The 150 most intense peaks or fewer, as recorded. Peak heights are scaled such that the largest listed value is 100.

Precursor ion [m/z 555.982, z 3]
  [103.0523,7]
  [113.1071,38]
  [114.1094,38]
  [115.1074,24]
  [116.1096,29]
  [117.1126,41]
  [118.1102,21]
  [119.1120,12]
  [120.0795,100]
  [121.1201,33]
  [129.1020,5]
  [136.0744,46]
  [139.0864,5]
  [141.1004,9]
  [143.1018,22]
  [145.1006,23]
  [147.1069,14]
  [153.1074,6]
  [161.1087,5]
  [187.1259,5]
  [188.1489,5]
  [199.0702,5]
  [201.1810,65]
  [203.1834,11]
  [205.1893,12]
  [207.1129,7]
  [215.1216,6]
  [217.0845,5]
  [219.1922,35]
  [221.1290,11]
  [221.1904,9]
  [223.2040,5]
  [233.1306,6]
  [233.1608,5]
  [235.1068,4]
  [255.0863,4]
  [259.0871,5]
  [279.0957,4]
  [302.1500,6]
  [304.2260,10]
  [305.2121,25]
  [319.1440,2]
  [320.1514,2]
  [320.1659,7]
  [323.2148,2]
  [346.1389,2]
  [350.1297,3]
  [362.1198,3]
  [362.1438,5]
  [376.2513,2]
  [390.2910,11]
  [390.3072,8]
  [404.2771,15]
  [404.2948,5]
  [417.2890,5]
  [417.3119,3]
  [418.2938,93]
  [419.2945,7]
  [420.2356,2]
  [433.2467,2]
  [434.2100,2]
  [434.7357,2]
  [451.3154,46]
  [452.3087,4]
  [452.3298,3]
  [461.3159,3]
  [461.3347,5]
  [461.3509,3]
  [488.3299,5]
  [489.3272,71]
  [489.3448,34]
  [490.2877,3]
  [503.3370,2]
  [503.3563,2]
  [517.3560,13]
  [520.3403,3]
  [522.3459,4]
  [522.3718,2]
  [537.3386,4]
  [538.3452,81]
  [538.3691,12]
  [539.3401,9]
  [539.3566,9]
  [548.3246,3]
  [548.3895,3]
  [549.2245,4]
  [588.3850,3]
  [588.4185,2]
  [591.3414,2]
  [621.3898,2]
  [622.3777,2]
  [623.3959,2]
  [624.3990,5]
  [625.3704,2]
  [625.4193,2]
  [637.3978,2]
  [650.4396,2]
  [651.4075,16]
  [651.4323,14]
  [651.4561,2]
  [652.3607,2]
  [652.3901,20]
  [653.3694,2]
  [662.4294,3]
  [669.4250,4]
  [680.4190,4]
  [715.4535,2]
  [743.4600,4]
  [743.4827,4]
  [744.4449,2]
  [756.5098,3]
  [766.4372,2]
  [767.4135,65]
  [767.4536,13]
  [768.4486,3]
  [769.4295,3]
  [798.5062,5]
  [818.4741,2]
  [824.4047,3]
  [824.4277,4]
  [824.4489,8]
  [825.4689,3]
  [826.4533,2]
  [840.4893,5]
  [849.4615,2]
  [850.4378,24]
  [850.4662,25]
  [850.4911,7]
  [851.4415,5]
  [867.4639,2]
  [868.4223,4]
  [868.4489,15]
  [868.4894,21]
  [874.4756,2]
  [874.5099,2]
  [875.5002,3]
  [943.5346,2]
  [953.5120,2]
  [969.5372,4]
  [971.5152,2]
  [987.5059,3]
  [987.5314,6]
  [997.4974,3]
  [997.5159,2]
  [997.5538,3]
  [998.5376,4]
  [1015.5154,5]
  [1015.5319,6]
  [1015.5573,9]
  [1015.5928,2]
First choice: (itraq8)-LAYDTFISK(itraq8)
Confidence: 99%
Calculated monoisotopic mass: 1664.9599 Da
Explained intensity: 49%
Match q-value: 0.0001
Neutral mass: 1664.924 Da
Residues whose order the peaks leave open: none
Annotated peaks: {"113.1071": "tag reporter", "114.1094": "tag reporter", "115.1074": "tag reporter", "116.1096": "tag reporter", "117.1126": "tag reporter", "118.1102": "tag reporter", "119.1120": "tag reporter", "121.1201": "tag reporter", "136.0744": "immonium Y", "207.1129": "internal AY-CO", "235.1068": "internal AY", "279.0957": "internal YD", "305.2121": "whole tag", "350.1297": "internal AYD", "390.2910": "a1", "418.2938": "b1", "419.2945": "b1 isotope", "451.3154": "y1", "461.3347": "a2", "489.3272": "b2", "520.3403": "y2-H2O", "538.3452": "y2", "624.3990": "a3", "651.4323": "y3", "652.3901": "b3", "767.4135": "b4", "798.5062": "y4", "850.4662": "b5-H2O", "987.5314": "a6", "997.5159": "b6-H2O", "997.5538": "y6-NH3", "1015.5319": "b6"}

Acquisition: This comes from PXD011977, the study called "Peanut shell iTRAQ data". The sample originates from Arachis hypogaea. Conditions of this sample: run type: fraction series; material: shell; extract: high-pH reversed-phase peptide fraction; itraq channels: mixed treatment conditions. Proteins were subjected to digestion with trypsin. Acquisition instrument: TripleTOF 5600.